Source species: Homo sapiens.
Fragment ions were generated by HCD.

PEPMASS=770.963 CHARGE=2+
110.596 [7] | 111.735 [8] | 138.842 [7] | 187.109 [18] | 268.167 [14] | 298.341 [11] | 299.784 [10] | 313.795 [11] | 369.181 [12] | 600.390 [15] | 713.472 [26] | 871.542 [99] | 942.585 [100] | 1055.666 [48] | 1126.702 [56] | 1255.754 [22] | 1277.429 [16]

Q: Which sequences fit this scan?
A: {"VSVEALASALQLLAR": "99%"}

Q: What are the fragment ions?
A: 187.11 -> b2 | 268.17 -> b3-H2O | 600.39 -> y5 | 713.47 -> y6 | 871.54 -> y8 | 942.59 -> y9 | 1055.67 -> y10 | 1126.70 -> y11 | 1255.75 -> y12

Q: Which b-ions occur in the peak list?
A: b2.

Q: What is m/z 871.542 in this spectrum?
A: m/z 871.542: y8, the last 8 residues (SALQLLAR), charge 1+.

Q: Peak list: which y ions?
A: y5, y6, y8, y9, y10, y11 and y12.

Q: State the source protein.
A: Apolipoprotein F (APOF, Q13790), residues 140 to 154.